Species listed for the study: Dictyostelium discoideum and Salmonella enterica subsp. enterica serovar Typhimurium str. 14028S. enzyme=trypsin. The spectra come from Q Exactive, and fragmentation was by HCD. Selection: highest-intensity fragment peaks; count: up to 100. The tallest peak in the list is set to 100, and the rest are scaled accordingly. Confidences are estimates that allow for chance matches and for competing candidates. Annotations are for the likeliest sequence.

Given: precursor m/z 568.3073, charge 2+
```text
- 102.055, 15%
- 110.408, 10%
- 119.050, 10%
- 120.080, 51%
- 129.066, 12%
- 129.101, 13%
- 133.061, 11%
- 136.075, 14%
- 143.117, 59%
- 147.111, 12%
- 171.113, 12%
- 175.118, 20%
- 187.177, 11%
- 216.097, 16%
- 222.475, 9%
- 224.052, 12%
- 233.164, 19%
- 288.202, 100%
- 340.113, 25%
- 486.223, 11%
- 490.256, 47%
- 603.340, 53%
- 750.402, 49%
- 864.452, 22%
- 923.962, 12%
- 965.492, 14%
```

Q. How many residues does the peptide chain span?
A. Number of residues: 10.

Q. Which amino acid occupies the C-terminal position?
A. Arginine, i.e. R.

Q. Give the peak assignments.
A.
175.118  y1 +R
288.202  y2 +L
490.256  y4 +SD
603.340  y5 +I
750.402  y6 +F
864.452  y7 +N
965.492  y8 +T
171.113  b2 +GL
143.117  a2
216.097  internal TN
120.080  imm F

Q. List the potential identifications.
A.
#1 GLTNFISDLR: firm, 99%

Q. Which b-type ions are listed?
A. b2.

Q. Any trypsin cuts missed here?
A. Zero missed sites.

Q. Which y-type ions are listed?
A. y1, y2, y4, y5, y6, y7 and y8.

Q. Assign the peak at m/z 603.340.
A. The peak at m/z 603.340 comes from y5, that is, the last 5 residues (ISDLR), charge 1+.